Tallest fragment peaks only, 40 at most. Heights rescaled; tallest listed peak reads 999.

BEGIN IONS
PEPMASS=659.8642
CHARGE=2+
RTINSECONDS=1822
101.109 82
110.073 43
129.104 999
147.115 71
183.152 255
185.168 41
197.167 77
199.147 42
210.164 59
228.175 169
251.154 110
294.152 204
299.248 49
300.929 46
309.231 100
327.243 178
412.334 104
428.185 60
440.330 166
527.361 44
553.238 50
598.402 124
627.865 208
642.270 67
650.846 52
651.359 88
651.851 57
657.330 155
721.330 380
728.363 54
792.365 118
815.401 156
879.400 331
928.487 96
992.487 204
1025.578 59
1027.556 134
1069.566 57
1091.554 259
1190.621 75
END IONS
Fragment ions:
y(1)	147.12
y(2)	294.15
y(5)	553.24
y(7)	721.33
y(8)	792.37
y(9)	879.40
y(10)	992.49
y(11)	1091.55
y(12)	1190.62
b(2)	228.18
b(3)	327.24
b(4)	440.33
b(5)	527.36
b(6)	598.40
b(11)	1025.58
y(1)-H2O	129.10
y(7)-CH4SO	657.33
y(8)-CH4SO	728.36
y(9)-CH4SO	815.40
y(10)-CH4SO	928.49
y(11)-CH4SO	1027.56
b(2)-H2O	210.16
b(3)-H2O	309.23
a(1)	101.11
a(3)	299.25
a(4)	412.33
precursor-CH4SO^2+	627.87
VV internal	199.15
PASGD internal	428.19
Candidate peptides:
* KVVISAPASGDM[Oxidation]K (0.99)
Formula: C56H99N15O19S; Theoretical neutral mass: 1317.6962 Da; Precursor error: +13.3 ppm; Explained intensity: 84%; Bonds covered: 9 of 12; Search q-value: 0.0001; Measured neutral mass: 1317.714 Da; Residues whose order the peaks leave open: P7-A8, S9-D11

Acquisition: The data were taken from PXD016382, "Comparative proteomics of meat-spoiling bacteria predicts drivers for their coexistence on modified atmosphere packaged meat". Experimental condition: material: bacterial cells; medium: meat simulation medium; time: exponential growth phase. The proteins were cleaved with trypsin. Instrument = Q Exactive HF-X; fragmentation = HCD.